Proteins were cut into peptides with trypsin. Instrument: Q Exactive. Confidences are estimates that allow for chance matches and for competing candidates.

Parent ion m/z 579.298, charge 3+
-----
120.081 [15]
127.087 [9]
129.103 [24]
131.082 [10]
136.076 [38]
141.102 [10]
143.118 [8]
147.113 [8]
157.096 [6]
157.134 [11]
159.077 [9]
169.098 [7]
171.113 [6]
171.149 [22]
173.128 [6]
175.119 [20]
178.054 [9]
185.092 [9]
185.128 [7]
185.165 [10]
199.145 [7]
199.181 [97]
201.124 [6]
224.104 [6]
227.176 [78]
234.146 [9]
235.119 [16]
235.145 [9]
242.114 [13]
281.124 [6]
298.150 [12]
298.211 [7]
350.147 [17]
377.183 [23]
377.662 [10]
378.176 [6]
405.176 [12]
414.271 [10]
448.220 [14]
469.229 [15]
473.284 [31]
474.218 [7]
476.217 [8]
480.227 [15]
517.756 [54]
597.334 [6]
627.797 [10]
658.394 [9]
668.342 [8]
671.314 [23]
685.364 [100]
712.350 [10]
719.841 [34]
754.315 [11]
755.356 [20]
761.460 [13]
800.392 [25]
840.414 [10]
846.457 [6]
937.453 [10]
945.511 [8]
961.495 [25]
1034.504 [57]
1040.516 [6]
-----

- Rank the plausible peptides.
  LLAPSGYPHDPDAINR
Probability correct: 99%

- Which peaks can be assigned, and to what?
  136.076 Y immonium, 141.102 int(AP-CO), 157.096 int(PS-CO), 157.134 int(LA-CO), 169.098 int(AP), 175.119 y1+, 185.092 int(PS), 185.128 int(LA), 199.181 a2+, 224.104 int(PSG-H2O), 227.176 b2+, 235.119 int(PH), 242.114 int(PSG), 298.211 b3+, 350.147 int(PHD), 405.176 int(PSGY), 469.229 y8++, 473.284 y4+, 480.227 y13+++, 517.756 y9++, 627.797 y11++, 668.342 y6-NH3+, 671.314 y12++, 685.364 y6+, 719.841 y13++, 755.356 y14++, 800.392 y7+, 937.453 y8+, 1034.504 y9+